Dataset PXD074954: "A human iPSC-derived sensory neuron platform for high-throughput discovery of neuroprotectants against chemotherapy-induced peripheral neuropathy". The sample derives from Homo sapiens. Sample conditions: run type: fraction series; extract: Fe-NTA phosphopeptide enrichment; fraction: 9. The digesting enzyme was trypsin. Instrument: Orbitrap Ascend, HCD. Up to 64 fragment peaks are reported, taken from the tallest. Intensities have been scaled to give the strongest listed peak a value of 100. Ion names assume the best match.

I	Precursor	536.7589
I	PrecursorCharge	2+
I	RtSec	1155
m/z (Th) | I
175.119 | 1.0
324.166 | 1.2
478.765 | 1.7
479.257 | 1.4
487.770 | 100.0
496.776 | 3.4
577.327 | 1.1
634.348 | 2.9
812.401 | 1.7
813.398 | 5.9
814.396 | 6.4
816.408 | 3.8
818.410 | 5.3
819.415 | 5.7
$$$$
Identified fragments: 175.119 y1, 577.327 b4, 634.348 b5, 487.770 prec-H3PO4(2+)
First choice: [TMTpro]-SAGGGPS[Phospho]R
Reliability: probable, 90%
Formula: C34[13C]7H71N12[15N]2O17P; Monoisotopic mass: 1071.5035 Da; Precursor error: -0.2 ppm; Cleavages seen: 3 of 7; Protein's organism: Homo sapiens; Residues the ladder does not order: S1-G4, P6-S7